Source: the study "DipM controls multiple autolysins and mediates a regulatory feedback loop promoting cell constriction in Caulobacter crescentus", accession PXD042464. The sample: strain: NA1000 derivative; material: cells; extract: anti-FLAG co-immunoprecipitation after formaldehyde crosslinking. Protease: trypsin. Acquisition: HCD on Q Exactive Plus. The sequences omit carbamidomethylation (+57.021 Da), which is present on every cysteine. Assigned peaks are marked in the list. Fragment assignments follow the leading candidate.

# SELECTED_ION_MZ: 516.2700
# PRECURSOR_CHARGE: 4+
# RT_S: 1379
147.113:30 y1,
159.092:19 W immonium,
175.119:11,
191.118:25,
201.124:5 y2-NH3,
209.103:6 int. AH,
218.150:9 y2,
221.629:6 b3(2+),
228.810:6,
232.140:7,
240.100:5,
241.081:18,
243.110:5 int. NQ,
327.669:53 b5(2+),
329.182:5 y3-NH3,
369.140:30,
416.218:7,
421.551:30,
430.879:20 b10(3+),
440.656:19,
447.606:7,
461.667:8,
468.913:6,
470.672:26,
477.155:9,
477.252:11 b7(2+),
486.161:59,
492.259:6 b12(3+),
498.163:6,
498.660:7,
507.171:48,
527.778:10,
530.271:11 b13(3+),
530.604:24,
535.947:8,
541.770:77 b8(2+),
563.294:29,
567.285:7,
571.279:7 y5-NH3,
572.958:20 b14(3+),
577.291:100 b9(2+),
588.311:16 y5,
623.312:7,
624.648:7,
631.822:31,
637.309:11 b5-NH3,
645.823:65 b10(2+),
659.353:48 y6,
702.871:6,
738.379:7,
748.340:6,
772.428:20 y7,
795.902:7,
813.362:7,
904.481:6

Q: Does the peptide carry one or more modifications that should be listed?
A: No, none to report.

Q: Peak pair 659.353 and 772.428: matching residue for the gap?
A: Here the gap is 113.075, a match for leucine or isoleucine (L/I) with its residue mass of 113.084.

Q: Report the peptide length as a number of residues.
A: Number of residues: 17.

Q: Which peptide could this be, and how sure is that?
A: ERRPDLWEAHLANQQAK
Match probability: 99%

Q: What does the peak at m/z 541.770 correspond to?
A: The ion b8(2+) gives the peak at m/z 541.770; it corresponds to the first 8 residues (ERRPDLWE), charge 2+.